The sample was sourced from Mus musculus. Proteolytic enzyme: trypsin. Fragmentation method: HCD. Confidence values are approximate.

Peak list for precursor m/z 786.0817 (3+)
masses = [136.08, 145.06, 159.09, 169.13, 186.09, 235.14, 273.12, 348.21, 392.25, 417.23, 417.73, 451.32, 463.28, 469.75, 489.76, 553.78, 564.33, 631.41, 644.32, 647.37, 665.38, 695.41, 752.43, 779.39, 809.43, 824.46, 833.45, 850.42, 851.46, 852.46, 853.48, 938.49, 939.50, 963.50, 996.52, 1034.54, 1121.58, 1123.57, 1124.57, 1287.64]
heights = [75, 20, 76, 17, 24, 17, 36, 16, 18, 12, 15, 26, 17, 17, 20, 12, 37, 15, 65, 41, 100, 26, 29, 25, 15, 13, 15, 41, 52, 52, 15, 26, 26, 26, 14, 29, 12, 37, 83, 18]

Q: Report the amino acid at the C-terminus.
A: Residue: lysine (K).

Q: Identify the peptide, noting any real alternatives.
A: [TMTpro]-SSQGDALASGPVETGPM[Oxidation]K[TMTpro] (0.99)

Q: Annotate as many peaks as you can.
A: [(451.32, "y1"), (695.41, "y3"), (348.21, "y3 2+"), (752.43, "y4"), (853.48, "y5"), (392.25, "b1"), (779.39, "b5"), (850.42, "b6"), (963.50, "b7"), (1034.54, "b8"), (1121.58, "b9"), (631.41, "y3-CH4SO"), (273.12, "internal SQG")]

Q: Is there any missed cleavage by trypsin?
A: The peptide contains none.

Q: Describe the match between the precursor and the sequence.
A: The mass error is -0.2 ppm, as the calculated m/z is 786.0819.